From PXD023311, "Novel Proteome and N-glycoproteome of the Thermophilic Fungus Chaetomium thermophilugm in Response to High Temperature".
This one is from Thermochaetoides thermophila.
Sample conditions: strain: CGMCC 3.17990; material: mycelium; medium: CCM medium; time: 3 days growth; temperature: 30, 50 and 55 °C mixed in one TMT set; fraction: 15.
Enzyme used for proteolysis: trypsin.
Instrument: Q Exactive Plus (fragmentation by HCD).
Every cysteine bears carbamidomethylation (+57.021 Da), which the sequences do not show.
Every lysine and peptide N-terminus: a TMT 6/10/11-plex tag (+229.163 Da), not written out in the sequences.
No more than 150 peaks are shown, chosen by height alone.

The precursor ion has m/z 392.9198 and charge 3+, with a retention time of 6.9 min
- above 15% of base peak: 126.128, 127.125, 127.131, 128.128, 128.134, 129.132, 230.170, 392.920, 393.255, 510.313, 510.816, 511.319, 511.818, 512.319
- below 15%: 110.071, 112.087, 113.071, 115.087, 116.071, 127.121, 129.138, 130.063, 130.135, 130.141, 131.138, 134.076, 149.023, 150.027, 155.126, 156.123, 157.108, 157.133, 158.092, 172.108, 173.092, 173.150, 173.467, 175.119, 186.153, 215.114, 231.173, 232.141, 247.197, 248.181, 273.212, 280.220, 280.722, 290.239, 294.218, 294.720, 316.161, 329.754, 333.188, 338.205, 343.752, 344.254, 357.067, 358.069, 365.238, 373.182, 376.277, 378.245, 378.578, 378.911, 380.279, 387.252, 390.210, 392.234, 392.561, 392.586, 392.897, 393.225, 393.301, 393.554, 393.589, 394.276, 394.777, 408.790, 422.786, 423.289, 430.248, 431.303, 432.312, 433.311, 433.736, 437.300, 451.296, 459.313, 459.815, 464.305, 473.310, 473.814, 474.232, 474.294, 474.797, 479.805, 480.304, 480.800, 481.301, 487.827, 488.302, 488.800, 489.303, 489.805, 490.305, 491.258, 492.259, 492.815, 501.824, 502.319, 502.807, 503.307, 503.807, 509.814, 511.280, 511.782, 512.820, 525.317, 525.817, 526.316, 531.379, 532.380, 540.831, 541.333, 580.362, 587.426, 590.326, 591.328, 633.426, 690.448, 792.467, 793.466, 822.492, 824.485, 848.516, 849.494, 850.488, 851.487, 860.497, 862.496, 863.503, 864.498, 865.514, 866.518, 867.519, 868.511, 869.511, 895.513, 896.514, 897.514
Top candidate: KVTGTGR
ID confidence: 99%
PTMs: only the fixed ones
Intensity explained: 53%
Order not shown by the fragments: none
Assignments:
imm(R-NH3)	112.087
tag reporter	126.128
tag reporter	127.121
tag reporter	127.125
tag reporter	127.131
tag reporter	128.128
tag reporter	128.134
tag reporter	129.132
tag reporter	129.138
tag reporter	130.135
tag reporter	130.141
tag reporter	131.138
y1-H2O	157.108
y1-NH3	158.092
y1	175.119
y2-NH3	215.114
cleaved tag	230.170
cleaved tag iso1	231.173
y2	232.141
b1^2	294.218
b1^2 iso1	294.720
y3-NH3	316.161
y3	333.188
b2^2	343.752
b2^2 iso1	344.254
y4-NH3	373.182
y4	390.210
p^3	392.920
p^3 iso1	393.255
p^3 iso2	393.589
b4^2	422.786
b4^2 iso1	423.289
b5-H2O^2	464.305
b5^2	473.310
b5^2 iso1	473.814
y5-NH3	474.232
y5	491.258
y5 iso1	492.259
b6-H2O^2	492.815
b6^2	501.824
b1	587.426
y6	590.326
y6 iso1	591.328